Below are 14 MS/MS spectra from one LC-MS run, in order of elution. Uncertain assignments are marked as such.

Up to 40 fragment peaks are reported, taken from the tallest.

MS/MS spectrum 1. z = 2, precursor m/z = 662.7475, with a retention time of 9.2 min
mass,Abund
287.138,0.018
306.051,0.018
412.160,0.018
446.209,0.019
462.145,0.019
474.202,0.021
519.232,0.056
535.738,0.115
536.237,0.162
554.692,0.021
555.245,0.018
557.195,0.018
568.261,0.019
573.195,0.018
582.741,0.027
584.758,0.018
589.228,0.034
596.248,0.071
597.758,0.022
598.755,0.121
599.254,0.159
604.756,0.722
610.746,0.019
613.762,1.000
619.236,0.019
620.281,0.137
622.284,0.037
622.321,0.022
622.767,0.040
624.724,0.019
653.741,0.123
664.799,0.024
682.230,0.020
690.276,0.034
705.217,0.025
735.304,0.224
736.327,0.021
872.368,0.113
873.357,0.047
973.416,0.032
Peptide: SS(ph)PTHDTPSC(cam)R
Conf.: probable, 90%
Could also be: S(ph)SPTHDTPSC(cam)R, unlikely, 10%
The fragments leave the site open.
Formula: C48H78N17O23PS | Calculated monoisotopic mass: 1323.4915 Da | Cleavages seen: 7 of 10
Assigned peaks for the first candidate: 613.762 precursor-H3PO4 2+, 735.304 y6, 620.281 y5, 653.741 precursor-H2O 2+, 535.738 y9 2+, 872.368 y7, 519.232 y4, 973.416 y8, 705.217 b6, 619.236 y10 2+

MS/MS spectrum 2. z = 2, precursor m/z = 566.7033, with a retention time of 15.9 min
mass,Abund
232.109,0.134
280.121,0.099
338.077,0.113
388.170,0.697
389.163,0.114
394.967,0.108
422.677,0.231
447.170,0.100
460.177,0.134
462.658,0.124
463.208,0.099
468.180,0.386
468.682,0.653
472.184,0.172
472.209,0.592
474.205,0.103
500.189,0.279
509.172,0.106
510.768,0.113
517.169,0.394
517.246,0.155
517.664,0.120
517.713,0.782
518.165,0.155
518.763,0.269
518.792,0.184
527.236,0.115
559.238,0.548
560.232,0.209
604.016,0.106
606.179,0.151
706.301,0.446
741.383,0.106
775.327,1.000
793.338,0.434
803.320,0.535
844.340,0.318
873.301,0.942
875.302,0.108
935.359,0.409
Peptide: VC(cam)S(ph)FSC(cam)HR
Conf.: confident, 99%
Formula: C42H66N15O16PS2 | Calculated monoisotopic mass: 1131.3991 Da | Cleavages seen: 5 of 7
Assigned peaks: 775.327 y6-H3PO4, 873.301 y6, 517.713 precursor-H3PO4 2+, 388.170 y6-H3PO4 2+, 472.209 y3, 559.238 y4, 706.301 y5, 935.359 y7-H3PO4, 517.169 y7 2+, 468.180 y7-H3PO4 2+, 232.109 a2, 280.121 y4 2+

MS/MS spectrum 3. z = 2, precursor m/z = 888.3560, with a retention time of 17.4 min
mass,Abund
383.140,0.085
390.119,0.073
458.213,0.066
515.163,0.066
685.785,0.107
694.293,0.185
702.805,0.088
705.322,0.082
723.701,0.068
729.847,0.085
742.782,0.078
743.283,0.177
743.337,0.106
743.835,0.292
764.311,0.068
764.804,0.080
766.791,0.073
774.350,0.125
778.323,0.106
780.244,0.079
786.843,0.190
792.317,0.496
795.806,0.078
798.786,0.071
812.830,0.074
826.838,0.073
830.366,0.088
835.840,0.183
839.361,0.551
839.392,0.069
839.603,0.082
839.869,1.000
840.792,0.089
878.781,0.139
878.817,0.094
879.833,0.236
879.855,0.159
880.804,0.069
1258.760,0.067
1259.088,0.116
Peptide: SKS(ph)PPKS(ph)PEEEGAVSS
Conf.: possible, 60%
Could also be: S(ph)KSPPKS(ph)PEEEGAVSS, unlikely, 20%; S(ph)KS(ph)PPKSPEEEGAVSS, unlikely, 5%
The fragments leave the site open.
Assigned peaks for the first candidate: 839.869 precursor-H3PO4 2+ iso1, 839.361 precursor-H3PO4 2+, 792.317 b14 2+, 786.843 b15-H3PO4 2+, 835.840 b15 2+, 879.855 precursor-NH3 2+, 774.350 b7-H3PO4, 743.337 b14-H3PO4 2+, 383.140 b3, 705.322 b6, 742.782 b13 2+, 826.838 b15-H2O 2+

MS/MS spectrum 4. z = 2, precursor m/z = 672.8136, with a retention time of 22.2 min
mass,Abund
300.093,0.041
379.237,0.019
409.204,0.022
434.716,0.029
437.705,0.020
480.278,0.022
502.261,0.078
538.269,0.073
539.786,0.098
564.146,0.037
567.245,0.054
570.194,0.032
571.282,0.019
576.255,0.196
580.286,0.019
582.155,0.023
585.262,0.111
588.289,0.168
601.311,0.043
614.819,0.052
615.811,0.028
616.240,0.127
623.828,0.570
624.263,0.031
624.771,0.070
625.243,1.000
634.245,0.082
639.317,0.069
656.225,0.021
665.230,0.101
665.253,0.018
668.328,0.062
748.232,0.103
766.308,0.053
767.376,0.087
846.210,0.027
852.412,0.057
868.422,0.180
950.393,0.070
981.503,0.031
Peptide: VS(ph)PLTQTPEHR
Conf.: confident, 99%
Formula: C54H90N17O21P | Calculated monoisotopic mass: 1343.6235 Da | Cleavages seen: 6 of 10
Assigned peaks: 623.828 precursor-H3PO4 2+, 868.422 y7, 539.786 y9 2+, 767.376 y6, 538.269 y4, 639.317 y5, 981.503 y8, 434.716 y7 2+, 480.278 b5-H3PO4, 379.237 b4-H3PO4

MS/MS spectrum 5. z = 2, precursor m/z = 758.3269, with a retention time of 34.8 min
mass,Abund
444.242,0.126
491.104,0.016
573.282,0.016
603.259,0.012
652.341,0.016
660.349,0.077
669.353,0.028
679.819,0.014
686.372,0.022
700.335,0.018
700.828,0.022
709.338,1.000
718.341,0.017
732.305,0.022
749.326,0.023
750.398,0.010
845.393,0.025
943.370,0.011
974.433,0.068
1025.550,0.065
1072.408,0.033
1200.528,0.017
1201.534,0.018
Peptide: S(ph)RS(ph)PLELEPEAK
Conf.: confident, 99%
Formula: C58H100N16O27P2 | Calculated monoisotopic mass: 1514.6419 Da | Cleavages seen: 4 of 11
Assigned peaks: 709.338 precursor-H3PO4 2+, 444.242 y4, 974.433 b8-H3PO4, 1025.550 y9, 1072.408 b8, 669.353 y6-NH3, 845.393 b7-H3PO4, 749.326 precursor-H2O 2+, 732.305 b6-H3PO4, 686.372 y6, 1201.534 b10-H3PO4 iso1, 1200.528 b10-H3PO4, 573.282 y5, 491.104 b3, 603.259 b5-H3PO4, 943.370 b7

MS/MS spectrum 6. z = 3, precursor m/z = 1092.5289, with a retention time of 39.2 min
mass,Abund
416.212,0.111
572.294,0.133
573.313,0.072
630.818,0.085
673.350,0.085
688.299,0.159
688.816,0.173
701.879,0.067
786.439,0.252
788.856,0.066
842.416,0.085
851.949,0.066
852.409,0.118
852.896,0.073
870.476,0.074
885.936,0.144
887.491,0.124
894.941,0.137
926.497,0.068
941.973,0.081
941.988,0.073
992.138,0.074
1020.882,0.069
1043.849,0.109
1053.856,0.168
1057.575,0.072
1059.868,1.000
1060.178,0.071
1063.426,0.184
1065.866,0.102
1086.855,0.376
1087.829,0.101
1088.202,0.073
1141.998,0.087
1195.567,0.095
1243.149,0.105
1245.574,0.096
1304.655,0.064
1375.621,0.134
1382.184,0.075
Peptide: KATDGVTLTGINQTGDQSLPSKPSSVSSY(ph)EK
Conf.: unlikely, 20%
Could also be: KATDGVTLTGINQTGDQSLPSKPSS(ph)VSSYEK, unlikely, 20%; KATDGVTLTGINQTGDQSLPSKPSSVS(ph)SYEK, unlikely, 15%; KATDGVTLTGINQTGDQSLPSKPSSVSS(ph)YEK, unlikely, 15%; anything else, unlikely, 30%
The fragments leave the site open.
Assigned peaks for the first candidate: 1059.868 precursor-H3PO4 3+, 1086.855 precursor-NH3 3+, 786.439 b8, 1063.426 y9, 688.299 y12 2+, 885.936 b18-NH3 2+, 1375.621 y12, 572.294 b6, 887.491 b9, 852.409 y15 2+, 416.212 b4, 1245.574 y23 2+, 673.350 b7, 842.416 b17-NH3 2+, 941.973 b19-H2O 2+, 1057.575 b11, 926.497 b10-H2O

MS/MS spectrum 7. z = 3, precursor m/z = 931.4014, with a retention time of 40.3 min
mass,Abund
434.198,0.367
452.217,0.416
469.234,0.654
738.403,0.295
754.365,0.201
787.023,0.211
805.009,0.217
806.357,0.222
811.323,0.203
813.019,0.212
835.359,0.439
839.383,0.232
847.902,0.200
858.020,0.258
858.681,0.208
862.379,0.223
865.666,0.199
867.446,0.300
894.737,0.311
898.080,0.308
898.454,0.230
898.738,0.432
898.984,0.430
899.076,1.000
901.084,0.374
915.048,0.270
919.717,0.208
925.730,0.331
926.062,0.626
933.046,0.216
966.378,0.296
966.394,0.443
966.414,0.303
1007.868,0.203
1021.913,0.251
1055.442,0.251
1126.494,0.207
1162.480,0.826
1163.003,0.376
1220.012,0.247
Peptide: GPSLNPVLDYDHGSRSQES(ph)GYYDR
Conf.: unlikely, 35%
Could also be: GPSLNPVLDYDHGSRSQESGY(ph)YDR, unlikely, 10%; GPSLNPVLDYDHGSRSQESGYY(ph)DR, unlikely, 5%; anything else, possible, 50%
The fragments leave the site open.
Assigned peaks for the first candidate: 899.076 precursor-H3PO4 3+ iso1, 1162.480 y19 2+, 469.234 b5, 926.062 precursor-NH3 3+ iso1, 898.738 precursor-H3PO4 3+, 452.217 b5-NH3, 925.730 precursor-NH3 3+, 811.323 y13 2+, 1007.868 y16 2+

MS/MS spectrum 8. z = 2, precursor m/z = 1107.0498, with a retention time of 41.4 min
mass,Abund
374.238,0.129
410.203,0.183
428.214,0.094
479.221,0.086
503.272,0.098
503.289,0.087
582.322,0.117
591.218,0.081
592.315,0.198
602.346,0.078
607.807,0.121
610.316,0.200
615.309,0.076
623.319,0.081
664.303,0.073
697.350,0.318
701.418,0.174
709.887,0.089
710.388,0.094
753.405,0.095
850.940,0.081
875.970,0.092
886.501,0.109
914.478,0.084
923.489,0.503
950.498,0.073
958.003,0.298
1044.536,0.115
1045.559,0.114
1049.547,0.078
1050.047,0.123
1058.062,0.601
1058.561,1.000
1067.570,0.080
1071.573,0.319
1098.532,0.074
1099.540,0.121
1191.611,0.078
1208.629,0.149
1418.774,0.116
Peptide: TVS(ph)PGSVSPIHGQGQVVENLK
Conf.: probable, 95%
Formula: C92H154N27O34P | Calculated monoisotopic mass: 2212.0889 Da | Cleavages seen: 9 of 20
Assigned peaks: 1058.561 precursor-H3PO4 2+ iso1, 1058.062 precursor-H3PO4 2+, 923.489 y18 2+, 1071.573 y10, 697.350 b8-H3PO4, 958.003 y19-H3PO4 2+, 610.316 b7-H3PO4, 701.418 y6, 1208.629 y11, 374.238 y3, 1418.774 y13, 1044.536 b11-H3PO4, 886.501 y8, 753.405 y14 2+, 428.214 PGSVS internal, 710.388 y13 2+ iso1, 709.887 y13 2+, 914.478 y18-H2O 2+, 591.218 b6-H2O, 602.346 y5, 1191.611 y11-NH3, 615.309 b13-H3PO4 2+, 1098.532 precursor-NH3 2+, 664.303 b13 2+

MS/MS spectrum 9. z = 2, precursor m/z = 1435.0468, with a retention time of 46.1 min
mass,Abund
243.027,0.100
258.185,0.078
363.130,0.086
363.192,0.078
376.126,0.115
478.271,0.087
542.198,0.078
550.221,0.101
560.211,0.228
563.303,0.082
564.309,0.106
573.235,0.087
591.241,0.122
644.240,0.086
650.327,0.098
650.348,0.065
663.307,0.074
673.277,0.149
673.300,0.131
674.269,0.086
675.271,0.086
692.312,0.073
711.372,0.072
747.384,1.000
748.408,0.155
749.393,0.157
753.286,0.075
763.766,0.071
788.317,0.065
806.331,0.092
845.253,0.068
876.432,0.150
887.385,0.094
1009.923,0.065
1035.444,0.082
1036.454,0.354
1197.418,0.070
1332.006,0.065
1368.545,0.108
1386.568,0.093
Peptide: SQC(cam)TTLDVEESS(ph)WDDC(cam)EPSSLDTK
Conf.: possible, 50%
Could also be: SQC(cam)TTLDVEES(ph)SWDDC(cam)EPSSLDTK, unlikely, 35%; anything else, unlikely, 15%
The fragments leave the site open.
Assigned peaks for the first candidate: 747.384 y7, 1036.454 y9, 560.211 b5-H2O, 876.432 y8, 673.300 b6-H2O, 376.126 b3, 650.327 y6, 887.385 b8-H2O, 806.331 b7, 674.269 b6-NH3, 363.130 C(cam)TT internal, 563.303 y5, 363.192 y3, 788.317 b7-H2O

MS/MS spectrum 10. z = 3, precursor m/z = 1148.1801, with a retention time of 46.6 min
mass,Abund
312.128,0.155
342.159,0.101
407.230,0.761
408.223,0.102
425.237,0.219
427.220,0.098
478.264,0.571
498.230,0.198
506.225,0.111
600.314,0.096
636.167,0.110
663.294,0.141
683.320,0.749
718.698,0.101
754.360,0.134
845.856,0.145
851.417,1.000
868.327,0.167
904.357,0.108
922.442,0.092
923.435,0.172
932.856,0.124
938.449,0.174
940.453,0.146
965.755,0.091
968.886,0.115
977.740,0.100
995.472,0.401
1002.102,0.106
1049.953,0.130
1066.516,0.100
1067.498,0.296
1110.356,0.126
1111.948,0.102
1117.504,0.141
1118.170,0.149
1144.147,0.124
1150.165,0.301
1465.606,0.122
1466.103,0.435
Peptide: QVLTAPGS(ph)AGQPRSEDEDSLEEAGSPAPGPC(cam)PR
Conf.: unlikely, 25%
Could also be: QVLTAPGSAGQPRSEDEDS(ph)LEEAGSPAPGPC(cam)PR, unlikely, 20%; QVLTAPGSAGQPRS(ph)EDEDSLEEAGSPAPGPC(cam)PR, unlikely, 15%; anything else, possible, 40%
The fragments leave the site open.
Assigned peaks for the first candidate: 851.417 y8, 683.320 y6, 995.472 y10, 425.237 b4-NH3, 938.449 y9, 754.360 y7, 1465.606 y28 2+, 1066.516 y11

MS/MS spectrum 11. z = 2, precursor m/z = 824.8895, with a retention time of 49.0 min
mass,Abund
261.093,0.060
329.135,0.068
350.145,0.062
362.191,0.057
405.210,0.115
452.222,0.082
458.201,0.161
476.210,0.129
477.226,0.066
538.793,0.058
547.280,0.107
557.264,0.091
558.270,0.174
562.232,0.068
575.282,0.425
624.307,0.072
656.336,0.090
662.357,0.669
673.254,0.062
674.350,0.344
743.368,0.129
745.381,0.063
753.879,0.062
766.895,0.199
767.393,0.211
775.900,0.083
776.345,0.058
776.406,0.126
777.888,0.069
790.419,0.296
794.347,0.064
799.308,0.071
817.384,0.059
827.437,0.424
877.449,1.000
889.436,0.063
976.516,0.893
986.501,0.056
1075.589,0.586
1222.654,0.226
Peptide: S(ph)TGTFVVSQPLNYR
Conf.: likely, 75%
Could also be: ST(ph)GTFVVSQPLNYR, unlikely, 15%; STGT(ph)FVVSQPLNYR, unlikely, 10%
The fragments leave the site open.
Assigned peaks for the first candidate: 877.449 y7, 976.516 y8, 662.357 y5, 1075.589 y9, 575.282 b6-H3PO4, 674.350 b7-H3PO4, 790.419 y6, 1222.654 y10, 476.210 b5-H3PO4, 776.406 precursor-H3PO4 2+ iso1, 405.210 GTFV internal, 775.900 precursor-H3PO4 2+, 452.222 y3, 889.436 b9-H3PO4, 673.254 b6, 986.501 b10-H3PO4

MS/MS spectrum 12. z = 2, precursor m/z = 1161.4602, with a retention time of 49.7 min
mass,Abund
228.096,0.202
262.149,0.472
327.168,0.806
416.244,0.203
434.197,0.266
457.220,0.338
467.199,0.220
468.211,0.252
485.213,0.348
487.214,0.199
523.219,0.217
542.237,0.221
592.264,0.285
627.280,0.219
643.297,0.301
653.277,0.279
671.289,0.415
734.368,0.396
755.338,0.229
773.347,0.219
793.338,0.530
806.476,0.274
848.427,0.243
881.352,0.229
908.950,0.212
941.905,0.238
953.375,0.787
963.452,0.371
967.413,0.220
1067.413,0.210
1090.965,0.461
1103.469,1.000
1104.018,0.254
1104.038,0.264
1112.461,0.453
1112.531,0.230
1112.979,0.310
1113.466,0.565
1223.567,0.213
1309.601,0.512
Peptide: GPGSWWTS(ph)TESLC(cam)SNASGDSR
Conf.: unlikely, 35%
Could also be: GPGSWWTSTES(ph)LC(cam)SNASGDSR, unlikely, 35%; GPGSWWTST(ph)ESLC(cam)SNASGDSR, unlikely, 10%; GPGSWWT(ph)STESLC(cam)SNASGDSR, unlikely, 5%
The fragments leave the site open.
Assigned peaks for the first candidate: 953.375 y9, 793.338 y8, 262.149 y2, 1112.461 precursor-H3PO4 2+, 671.289 b6, 485.213 b5, 457.220 a5, 643.297 a6, 592.264 y6, 653.277 b6-H2O, 434.197 y4, 467.199 b5-H2O

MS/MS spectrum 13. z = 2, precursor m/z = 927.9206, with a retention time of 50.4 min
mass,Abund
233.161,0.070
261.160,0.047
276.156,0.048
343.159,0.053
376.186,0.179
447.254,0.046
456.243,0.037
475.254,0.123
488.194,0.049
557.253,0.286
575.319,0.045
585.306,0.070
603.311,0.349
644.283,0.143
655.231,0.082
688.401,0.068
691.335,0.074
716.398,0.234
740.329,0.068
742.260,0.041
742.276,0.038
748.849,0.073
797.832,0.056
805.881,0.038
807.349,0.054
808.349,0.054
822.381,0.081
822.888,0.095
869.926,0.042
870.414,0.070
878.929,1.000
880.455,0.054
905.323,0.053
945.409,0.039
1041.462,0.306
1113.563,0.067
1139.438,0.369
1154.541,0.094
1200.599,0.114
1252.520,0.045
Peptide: IFDVQLPHYSPS(ph)DEK
Conf.: confident, 99%
Formula: C81H120N19O29P | Calculated monoisotopic mass: 1853.8237 Da | Cleavages seen: 9 of 14
Assigned peaks: 878.929 precursor-H3PO4 2+, 1139.438 y9, 603.311 b5, 1041.462 y9-H3PO4, 557.253 y5-H3PO4, 716.398 b6, 376.186 b3, 644.283 y6-H3PO4, 475.254 b4, 1200.599 b10, 822.888 y14-H3PO4 2+ iso1, 1154.541 y10-H3PO4, 655.231 y5, 822.381 y14-H3PO4 2+, 691.335 y12-H3PO4 2+, 748.849 y13-H3PO4 2+, 585.306 b5-H2O, 233.161 a2, 688.401 a6, 740.329 y12 2+, 1113.563 b9, 797.832 y13 2+, 808.349 y7-H3PO4 iso1, 807.349 y7-H3PO4, 905.323 y7, 343.159 DVQ internal, 276.156 y2, 261.160 b2, 1252.520 y10, 575.319 a5, 742.260 y6, 805.881 b14-H3PO4 2+, 456.243 DVQL internal

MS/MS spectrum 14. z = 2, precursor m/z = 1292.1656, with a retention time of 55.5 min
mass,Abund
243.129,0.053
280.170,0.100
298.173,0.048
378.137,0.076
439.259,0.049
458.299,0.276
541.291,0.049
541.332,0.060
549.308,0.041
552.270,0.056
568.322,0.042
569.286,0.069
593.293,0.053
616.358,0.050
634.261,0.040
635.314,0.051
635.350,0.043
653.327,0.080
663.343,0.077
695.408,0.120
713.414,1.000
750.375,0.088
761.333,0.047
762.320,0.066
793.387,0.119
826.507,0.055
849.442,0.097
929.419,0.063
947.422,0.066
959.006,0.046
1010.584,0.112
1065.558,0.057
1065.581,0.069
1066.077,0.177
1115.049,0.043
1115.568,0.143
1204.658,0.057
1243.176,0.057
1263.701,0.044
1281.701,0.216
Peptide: IEIPVTPTGQS(ph)VPSSPSIPGTPTLK
Conf.: possible, 50%
Could also be: IEIPVT(ph)PTGQSVPSSPSIPGTPTLK, unlikely, 30%; IEIPVTPT(ph)GQSVPSSPSIPGTPTLK, unlikely, 10%; anything else, unlikely, 10%
The fragments leave the site open.
Assigned peaks for the first candidate: 713.414 y7, 458.299 y4, 1281.701 y13, 695.408 y7-H2O, 1010.584 y10, 1065.581 y22-H3PO4 2+, 541.332 y5-H2O, 1204.658 b12-H3PO4, 1243.176 precursor-H3PO4 2+, 826.507 y8, 616.358 y6, 298.173 PVT internal, 1263.701 y13-H2O

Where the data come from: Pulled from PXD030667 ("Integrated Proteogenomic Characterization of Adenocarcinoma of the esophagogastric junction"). Species: Homo sapiens. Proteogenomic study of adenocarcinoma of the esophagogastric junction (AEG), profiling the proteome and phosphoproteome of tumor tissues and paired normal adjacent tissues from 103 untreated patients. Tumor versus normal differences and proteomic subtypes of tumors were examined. Digestion of the proteins employed trypsin. Acquired on autoflex.